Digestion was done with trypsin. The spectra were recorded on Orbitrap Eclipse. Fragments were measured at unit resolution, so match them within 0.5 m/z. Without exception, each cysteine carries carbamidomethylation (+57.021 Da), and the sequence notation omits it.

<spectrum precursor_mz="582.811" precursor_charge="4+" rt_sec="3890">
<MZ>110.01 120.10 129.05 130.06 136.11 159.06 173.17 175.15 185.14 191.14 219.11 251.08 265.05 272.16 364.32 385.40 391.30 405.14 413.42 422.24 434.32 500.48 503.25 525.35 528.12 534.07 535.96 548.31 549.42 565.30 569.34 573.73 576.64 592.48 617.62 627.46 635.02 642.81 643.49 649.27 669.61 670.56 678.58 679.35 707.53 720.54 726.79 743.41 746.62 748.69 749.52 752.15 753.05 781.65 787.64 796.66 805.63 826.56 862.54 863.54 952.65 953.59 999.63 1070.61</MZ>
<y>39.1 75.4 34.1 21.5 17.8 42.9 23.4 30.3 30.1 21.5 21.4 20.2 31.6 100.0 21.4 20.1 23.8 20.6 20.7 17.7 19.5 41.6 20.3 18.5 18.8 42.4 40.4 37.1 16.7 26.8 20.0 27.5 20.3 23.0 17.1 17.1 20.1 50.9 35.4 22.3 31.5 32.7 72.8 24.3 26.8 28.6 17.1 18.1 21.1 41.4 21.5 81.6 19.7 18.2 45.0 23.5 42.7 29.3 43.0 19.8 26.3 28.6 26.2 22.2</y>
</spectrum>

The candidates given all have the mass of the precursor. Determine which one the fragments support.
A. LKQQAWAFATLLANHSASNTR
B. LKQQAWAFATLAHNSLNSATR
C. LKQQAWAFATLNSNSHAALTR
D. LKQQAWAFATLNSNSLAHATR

B - LKQQAWAFATLAHNSLNSATR. Matched b and y ions per candidate: 18 for A, 20 for B, 14 for C and 14 for D.

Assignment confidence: almost certain
Identified fragments:
immonium H 110.01
immonium F 120.10
immonium W 159.06
y1 175.15
y4 434.32
y9++ 500.48
y10++ 535.96
y5 548.31
y5 isotope 549.42
b5 569.34
b10++ 573.73
y11++ 592.48
y12++ 642.81
y13++ 678.58
y7 748.69
y7 isotope 749.52
y14++ 752.15
y15++ 787.64
b7 826.56
y8 862.54
y8 isotope 863.54
y9 999.63
y10 1070.61